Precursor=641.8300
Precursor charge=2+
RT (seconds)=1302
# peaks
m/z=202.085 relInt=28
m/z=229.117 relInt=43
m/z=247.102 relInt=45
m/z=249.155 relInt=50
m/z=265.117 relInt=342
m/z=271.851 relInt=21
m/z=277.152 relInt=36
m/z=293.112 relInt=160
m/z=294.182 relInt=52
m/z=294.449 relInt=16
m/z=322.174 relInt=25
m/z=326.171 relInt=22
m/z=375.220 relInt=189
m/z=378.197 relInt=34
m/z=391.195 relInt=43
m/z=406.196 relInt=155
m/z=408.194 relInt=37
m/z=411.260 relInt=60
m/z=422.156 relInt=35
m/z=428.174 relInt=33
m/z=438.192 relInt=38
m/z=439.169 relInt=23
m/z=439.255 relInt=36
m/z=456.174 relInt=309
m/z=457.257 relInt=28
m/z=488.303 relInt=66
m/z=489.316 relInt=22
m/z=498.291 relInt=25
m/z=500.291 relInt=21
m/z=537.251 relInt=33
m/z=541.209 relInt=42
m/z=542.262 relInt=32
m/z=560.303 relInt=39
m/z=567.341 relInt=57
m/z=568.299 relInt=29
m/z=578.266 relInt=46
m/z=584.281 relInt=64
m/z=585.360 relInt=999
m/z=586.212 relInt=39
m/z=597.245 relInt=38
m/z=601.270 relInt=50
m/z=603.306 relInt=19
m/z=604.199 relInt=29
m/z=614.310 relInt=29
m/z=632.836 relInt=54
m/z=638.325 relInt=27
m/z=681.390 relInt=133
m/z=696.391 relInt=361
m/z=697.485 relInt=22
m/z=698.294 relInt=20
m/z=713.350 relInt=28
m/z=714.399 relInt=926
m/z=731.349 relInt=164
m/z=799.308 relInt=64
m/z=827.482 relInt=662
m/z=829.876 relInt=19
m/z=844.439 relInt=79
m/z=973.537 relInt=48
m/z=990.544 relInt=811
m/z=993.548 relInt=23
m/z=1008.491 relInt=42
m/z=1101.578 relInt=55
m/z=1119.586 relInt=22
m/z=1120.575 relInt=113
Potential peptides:
1) YEYLEPLDLK: almost certain
PTMs: none
Molecular formula: C61H91N11O19
Calculated mass: 1281.6493 Da
Precursor error: -3.0 ppm
Matched intensity: 74%
Bond coverage: 7 of 9
Stretches of unproven order: D8-K10
Interpreted peaks:
y3	375.220
y4	488.303
y5	585.360
y6	714.399
y7	827.482
y8	990.544
y9	1119.586
y9++	560.303
b2	293.112
b3	456.174
b5	698.294
y5-H2O	567.341
y6-H2O	696.391
y9-H2O	1101.578
a2	265.117
a3	428.174
internal LD	229.117
internal YL	277.152
internal PLD	326.171
internal EYL	406.196
internal PLDL	439.255

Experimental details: Protease for the digest: trypsin. MS used: timsTOF Pro.